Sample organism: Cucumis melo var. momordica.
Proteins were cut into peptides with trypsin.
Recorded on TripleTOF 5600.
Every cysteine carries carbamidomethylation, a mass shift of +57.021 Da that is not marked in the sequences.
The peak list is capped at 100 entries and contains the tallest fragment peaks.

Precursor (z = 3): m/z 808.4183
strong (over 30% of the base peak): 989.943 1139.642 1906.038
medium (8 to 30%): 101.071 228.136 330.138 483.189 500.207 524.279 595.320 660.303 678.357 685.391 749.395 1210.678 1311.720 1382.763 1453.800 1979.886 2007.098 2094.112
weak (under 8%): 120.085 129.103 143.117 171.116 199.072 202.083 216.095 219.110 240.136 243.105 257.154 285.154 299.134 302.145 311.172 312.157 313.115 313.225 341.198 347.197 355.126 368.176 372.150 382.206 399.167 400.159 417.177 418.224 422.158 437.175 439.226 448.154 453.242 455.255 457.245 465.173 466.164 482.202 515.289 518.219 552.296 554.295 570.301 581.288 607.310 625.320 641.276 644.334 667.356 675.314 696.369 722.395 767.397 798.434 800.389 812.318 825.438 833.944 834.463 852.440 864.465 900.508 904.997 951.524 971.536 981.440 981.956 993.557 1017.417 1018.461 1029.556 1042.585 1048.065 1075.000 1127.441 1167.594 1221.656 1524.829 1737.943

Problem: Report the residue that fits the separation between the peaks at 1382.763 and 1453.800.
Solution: Observed 71.037, residue mass 71.037, matched to alanine (A).

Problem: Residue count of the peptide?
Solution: Residue count: 27.

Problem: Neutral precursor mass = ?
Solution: 2422.233 Da. Working: subtract the proton mass 1.00728 from the m/z, then multiply by 3.

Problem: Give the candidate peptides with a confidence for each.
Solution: SNQSTPAAAAAAATAPAASKPAVAAEK, probability 0.99

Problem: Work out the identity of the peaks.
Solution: 101.071: Q immonium, 129.103: y1-H2O, 202.083: b2, 216.095: QS internal, 240.136: PAA internal, 285.154: AAAA internal, 302.145: a3, 311.172: PAAA internal, 313.115: b3-NH3, 330.138: b3, 347.197: y3, 382.206: PAAAA internal, 399.167: b4-H2O, 417.177: b4, 418.224: y4, 453.242: PAAAAA internal, 500.207: b5-H2O, 518.219: b5, 685.391: y7, 798.434: y18++, 825.438: y19-NH3++, 833.944: y19++, 900.508: y9, 904.997: y21++, 971.536: y10, 1042.585: y11, 1139.642: y12, 1210.678: y13, 1311.720: y14, 1382.763: y15, 1453.800: y16, 1524.829: y17, 1737.943: y20, 1906.038: y22, 2007.098: y23, 2094.112: y24

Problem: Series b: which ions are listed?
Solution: b2, b3, b4 and b5.

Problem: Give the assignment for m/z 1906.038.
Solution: The peak at m/z 1906.038 belongs to y22, i.e. the last 22 residues (PAAAAAAATAPAASKPAVAAEK), charge 1+.

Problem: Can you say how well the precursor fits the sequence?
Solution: Taking 808.4223 as the calculated m/z, the error equals -5.0 ppm.

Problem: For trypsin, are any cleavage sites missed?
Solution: It has none.